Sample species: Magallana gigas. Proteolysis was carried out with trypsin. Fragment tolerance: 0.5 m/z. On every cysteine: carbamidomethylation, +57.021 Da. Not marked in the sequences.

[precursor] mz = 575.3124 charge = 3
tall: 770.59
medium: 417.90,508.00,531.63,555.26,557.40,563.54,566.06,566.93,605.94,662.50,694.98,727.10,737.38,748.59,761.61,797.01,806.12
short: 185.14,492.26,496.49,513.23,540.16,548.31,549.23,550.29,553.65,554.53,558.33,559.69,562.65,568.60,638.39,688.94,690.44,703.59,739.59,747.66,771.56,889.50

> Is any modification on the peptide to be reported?
None.

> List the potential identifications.
IASELLQTETAYTKR (0.99)

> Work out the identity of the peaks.
770.59: y13++, 508.00: y13-H2O+++, 806.12: y14++, 605.94: y10++, 662.50: y11++, 797.01: y14-H2O++, 727.10: y12++, 737.38: b7-H2O, 638.39: y5, 739.59: y6, 185.14: b2